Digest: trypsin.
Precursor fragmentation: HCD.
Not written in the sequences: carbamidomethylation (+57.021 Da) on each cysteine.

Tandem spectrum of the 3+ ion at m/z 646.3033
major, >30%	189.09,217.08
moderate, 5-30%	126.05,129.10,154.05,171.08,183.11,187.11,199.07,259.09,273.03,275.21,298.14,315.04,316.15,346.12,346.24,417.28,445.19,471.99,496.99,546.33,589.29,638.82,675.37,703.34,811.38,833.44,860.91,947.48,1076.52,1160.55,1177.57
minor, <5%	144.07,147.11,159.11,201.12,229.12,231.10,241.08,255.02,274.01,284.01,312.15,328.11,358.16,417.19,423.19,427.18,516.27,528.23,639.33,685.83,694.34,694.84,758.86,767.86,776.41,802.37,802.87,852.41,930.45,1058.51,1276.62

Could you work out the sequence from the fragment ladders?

The neutral mass calculated from the precursor m/z 646.3033 and charge 3+ is 1935.888 Da.

The y ions, taken from the C-terminus, build up from water plus a proton (19.018):
y1 147.11: +128.09 = K
y2 275.21: +128.10 = K
y3 346.24: +71.03 = A
y4 417.28: +71.04 = A
y5 546.33: +129.05 = E
y6 675.37: +129.04 = E
y7 776.41: +101.04 = T
y8 833.44: +57.03 = G
y9 947.48: +114.04 = N
y10 1076.52: +129.04 = E
y11 1177.57: +101.05 = T
End of the y ladder to MH+: 759.33 = unidentified residues

For the b series, read from the N-terminus and start from a proton (1.007):
b2 217.08: +216.07 = a mass that would fit D + T, or E + S
b3 316.15: +99.07 = V

Across the two ladders, b 316.15 to the complement of y 1177.57: 444.18 = unidentified residues

Sequence with mass gaps: [216.07 Da]V[444.18 Da]TENGTEEAAKK.

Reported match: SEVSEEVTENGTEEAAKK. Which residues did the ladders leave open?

216.07: SE, 216.075 by calculation
444.18: SEEV, 444.186 by calculation
Its calculated mass is 1935.891 Da, and the precursor gives 1935.888.

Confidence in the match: firm
Fragment matches:
m/z 147.11: y1
m/z 275.21: y2
m/z 346.24: y3
m/z 417.28: y4
m/z 546.33: y5
m/z 675.37: y6
m/z 776.41: y7
m/z 833.44: y8
m/z 947.48: y9
m/z 1076.52: y10
m/z 1177.57: y11
m/z 589.29: y11++
m/z 638.82: y12++
m/z 703.34: y13++
m/z 767.86: y14++
m/z 811.38: y15++
m/z 860.91: y16++
m/z 217.08: b2
m/z 316.15: b3
m/z 129.10: y1-H2O
m/z 930.45: y9-NH3
m/z 1058.51: y10-H2O
m/z 1160.55: y11-NH3
m/z 694.34: y13-H2O++
m/z 694.84: y13-NH3++
m/z 758.86: y14-H2O++
m/z 802.37: y15-H2O++
m/z 802.87: y15-NH3++
m/z 852.41: y16-NH3++
m/z 199.07: b2-H2O
m/z 298.14: b3-H2O
m/z 189.09: a2
m/z 159.11: internal VS-CO
m/z 183.11: internal VT-H2O
m/z 187.11: internal VS
m/z 201.12: internal VT
m/z 229.12: internal EV
m/z 231.10: internal TE
m/z 241.08: internal EE-H2O
m/z 259.09: internal EE
m/z 328.11: internal SEE-H2O
m/z 346.12: internal SEE
m/z 358.16: internal EEV
m/z 445.19: internal EVSE